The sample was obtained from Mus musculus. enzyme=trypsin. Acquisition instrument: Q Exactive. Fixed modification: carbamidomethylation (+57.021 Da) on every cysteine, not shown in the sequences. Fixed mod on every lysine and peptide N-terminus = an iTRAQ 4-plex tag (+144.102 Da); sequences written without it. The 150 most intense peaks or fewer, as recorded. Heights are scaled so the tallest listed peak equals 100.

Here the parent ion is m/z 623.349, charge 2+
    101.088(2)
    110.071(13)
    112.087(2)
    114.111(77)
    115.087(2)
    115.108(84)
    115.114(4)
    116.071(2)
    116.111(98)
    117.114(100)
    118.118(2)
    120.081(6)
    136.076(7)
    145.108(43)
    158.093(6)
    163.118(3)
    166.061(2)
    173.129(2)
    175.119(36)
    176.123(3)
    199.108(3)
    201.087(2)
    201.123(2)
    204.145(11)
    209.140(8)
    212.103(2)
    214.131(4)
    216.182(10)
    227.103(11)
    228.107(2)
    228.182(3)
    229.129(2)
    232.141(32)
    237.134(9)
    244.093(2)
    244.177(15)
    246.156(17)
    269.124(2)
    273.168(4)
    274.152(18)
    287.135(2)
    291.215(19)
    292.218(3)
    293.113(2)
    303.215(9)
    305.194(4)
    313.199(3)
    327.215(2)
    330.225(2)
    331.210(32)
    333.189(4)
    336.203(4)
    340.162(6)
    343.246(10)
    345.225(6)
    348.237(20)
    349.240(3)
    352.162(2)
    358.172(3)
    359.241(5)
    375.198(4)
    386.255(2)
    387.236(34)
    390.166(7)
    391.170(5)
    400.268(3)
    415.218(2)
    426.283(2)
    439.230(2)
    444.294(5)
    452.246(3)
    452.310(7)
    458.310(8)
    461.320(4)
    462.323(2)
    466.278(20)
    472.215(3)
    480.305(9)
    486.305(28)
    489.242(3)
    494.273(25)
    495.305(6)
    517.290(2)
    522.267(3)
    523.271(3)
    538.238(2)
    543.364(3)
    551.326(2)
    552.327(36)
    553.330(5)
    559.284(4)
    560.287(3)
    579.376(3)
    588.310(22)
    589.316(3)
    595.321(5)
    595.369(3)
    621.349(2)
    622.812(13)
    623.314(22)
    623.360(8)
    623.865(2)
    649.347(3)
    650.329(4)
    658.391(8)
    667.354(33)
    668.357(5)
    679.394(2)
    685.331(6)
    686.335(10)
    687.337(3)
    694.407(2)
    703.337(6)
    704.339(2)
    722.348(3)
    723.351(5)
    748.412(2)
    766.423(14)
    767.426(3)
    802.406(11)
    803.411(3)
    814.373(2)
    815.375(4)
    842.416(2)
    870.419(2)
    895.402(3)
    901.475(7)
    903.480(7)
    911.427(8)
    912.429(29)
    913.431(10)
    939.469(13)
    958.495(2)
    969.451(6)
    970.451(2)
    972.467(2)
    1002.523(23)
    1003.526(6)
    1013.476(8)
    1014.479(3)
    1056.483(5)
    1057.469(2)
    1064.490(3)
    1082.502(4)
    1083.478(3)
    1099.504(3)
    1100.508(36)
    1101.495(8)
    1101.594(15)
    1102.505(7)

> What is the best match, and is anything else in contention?
VTVVDVNEAR (very high)

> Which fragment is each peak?
112.087 = imm R-NH3; 114.111 = tag reporter; 115.108 = tag reporter; 115.114 = tag reporter; 116.111 = tag reporter; 117.114 = tag reporter; 118.118 = tag reporter M+1; 145.108 = cleaved tag; 158.093 = y1-NH3; 175.119 = y1; 176.123 = y1 M+1; 216.182 = a1; 229.129 = y2-NH3; 244.177 = b1; 246.156 = y2; 327.215 = b2-H2O; 345.225 = b2; 358.172 = y3-NH3; 375.198 = y3; 415.218 = internal-TVVD; 426.283 = b3-H2O; 444.294 = b3; 472.215 = y4-NH3; 489.242 = y4; 543.364 = b4; 588.310 = y5; 589.316 = y5 M+1; 658.391 = b5; 685.331 = y6-H2O; 703.337 = y6; 704.339 = y6 M+1; 802.406 = y7; 803.411 = y7 M+1; 901.475 = y8; 1002.523 = y9; 1003.526 = y9 M+1